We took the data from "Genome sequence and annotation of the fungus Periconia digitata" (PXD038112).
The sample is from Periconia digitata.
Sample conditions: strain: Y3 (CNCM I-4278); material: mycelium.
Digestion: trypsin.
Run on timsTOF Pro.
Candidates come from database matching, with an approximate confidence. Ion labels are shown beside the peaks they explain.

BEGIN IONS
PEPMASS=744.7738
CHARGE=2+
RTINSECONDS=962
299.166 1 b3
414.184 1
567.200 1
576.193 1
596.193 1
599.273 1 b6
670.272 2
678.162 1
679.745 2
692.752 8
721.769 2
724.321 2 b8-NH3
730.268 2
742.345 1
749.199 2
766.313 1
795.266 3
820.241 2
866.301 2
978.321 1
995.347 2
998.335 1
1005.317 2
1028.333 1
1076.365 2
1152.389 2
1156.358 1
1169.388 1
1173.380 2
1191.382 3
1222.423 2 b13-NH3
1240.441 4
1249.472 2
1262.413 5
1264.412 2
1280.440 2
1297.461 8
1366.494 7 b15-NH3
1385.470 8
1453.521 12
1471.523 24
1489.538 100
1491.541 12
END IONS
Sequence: NLADANAAAESSAGSS plus an iron(III) ion in place of three protons (+52.911 Da), site not determined
P(correct): 0.40
Precursor neutral mass: 1487.533 Da